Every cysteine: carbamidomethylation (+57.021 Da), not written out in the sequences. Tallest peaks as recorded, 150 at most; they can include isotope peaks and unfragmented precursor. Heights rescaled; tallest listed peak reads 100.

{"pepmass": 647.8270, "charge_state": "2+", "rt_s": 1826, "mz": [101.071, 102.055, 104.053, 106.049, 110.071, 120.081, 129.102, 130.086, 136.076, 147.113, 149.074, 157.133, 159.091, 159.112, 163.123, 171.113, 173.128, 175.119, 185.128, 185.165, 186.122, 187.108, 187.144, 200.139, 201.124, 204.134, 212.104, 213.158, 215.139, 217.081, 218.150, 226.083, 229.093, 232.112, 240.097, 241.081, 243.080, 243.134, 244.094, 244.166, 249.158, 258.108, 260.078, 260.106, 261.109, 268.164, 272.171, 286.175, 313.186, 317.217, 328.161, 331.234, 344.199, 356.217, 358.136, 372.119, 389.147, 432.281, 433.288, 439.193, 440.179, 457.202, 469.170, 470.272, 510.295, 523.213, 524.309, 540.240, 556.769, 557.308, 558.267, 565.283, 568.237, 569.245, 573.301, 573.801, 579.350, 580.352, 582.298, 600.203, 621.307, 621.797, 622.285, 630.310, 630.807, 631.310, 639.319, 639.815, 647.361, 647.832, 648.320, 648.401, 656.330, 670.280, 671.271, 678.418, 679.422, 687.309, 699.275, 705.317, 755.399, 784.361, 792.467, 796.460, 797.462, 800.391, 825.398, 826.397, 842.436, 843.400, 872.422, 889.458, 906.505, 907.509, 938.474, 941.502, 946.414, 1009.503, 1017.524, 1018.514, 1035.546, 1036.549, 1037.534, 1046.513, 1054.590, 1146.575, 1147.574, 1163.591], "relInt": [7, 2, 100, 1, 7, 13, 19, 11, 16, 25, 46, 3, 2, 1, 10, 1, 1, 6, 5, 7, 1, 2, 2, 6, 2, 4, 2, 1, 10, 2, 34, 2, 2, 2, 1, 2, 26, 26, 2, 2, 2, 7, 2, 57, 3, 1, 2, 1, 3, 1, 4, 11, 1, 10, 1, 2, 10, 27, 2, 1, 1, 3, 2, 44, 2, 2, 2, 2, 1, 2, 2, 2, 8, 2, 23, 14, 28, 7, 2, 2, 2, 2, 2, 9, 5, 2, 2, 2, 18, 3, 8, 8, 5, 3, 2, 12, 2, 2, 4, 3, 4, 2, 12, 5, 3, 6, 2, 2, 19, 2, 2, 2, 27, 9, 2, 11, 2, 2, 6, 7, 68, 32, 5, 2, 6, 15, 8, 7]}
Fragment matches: imm M 104.053 | y9 1035.546 | b2 260.106 | y2 218.150 | y9 isotope 1036.549 | y5 579.350 | y4 432.281 | y8 906.505 | b2-NH3 243.080 | y1 147.113 | y10-H2O++ 573.301 | y1-H2O 129.102 | y10-NH3 1146.575 | y10-H2O++ isotope 573.801 | imm F 120.081 | y7 792.467 | y6 678.418 | y1-NH3 130.086 | y3 331.234 | TI internal 215.139 | b3 389.147 | y8 isotope 907.509 | y10-NH3 isotope 1147.574 | QE internal 258.108 | y5 isotope 580.352 | y9-NH3 1018.514 | imm Q 101.071 | y2-H2O 200.139 | IA internal 185.128 | b6-NH3 699.275 | NNV internal 328.161 | b2 isotope 261.109 | IA-CO internal 157.133 | ENNV internal 457.202 | prec-NH3++ 639.319 | b3-NH3 372.119 | imm E 102.055 | TI-CO internal 187.144 | EN-H2O internal 226.083 | NN internal 229.093 | y2-NH3 201.124 | b5-NH3 600.203 | y4 isotope 433.288 | a2 232.112 | b8-H2O 946.414 | y6 isotope 679.422 | EN internal 244.094 | prec-NH3++ isotope 639.815 | TIA internal 286.175 | QE-H2O internal 240.097 | ENN internal 358.136 | TIA-H2O internal 268.164
Putative peptide: MQENNVFTIAK (almost certain, 99%)
Modified residues: none | Elemental formula: C56H91N15O18S | Calculated monoisotopic mass: 1293.6387 Da | Matched intensity: 63% | Bond coverage: 9 of 10 | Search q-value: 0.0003 | Measured neutral mass: 1293.639 Da | Order not shown by the fragments: M1-Q2

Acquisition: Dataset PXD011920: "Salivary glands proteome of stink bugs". Peptides were generated by digestion with trypsin. The instrument in this experiment was Q Exactive Plus.